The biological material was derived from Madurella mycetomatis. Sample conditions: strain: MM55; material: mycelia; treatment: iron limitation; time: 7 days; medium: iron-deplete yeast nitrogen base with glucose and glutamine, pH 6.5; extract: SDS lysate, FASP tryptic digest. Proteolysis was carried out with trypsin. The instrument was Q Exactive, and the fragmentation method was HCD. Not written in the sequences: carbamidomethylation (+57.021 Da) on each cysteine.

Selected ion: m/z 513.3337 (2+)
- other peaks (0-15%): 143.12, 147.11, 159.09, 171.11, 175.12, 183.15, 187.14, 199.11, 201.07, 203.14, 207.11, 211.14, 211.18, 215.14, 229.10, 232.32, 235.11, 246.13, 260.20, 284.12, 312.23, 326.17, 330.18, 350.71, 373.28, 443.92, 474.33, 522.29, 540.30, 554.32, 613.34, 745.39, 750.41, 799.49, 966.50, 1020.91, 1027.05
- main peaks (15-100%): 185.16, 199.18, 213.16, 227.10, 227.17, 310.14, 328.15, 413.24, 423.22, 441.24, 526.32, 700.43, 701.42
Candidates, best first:
- ILVPETLLK 99%
Modifications: none | Chemical formula: C49H88N10O13 | Theoretical neutral mass: 1024.6532 Da | Intensity explained: 51% | Bonds covered: 6 of 8 | From protein: 60S ribosomal protein L7 (MMYC01_208150, A0A175VSZ5) | Order taken from the database: P4-E5
Assigned peaks: 147.11 y1, 199.18 a2, 227.17 b2, 260.20 y2, 310.14 PET-H2O internal, 326.17 VPE internal, 328.15 PET internal, 350.71 y6 2+, 373.28 y3, 441.24 PETL internal, 474.33 y4, 554.32 PETLL internal, 700.43 y6, 799.49 y7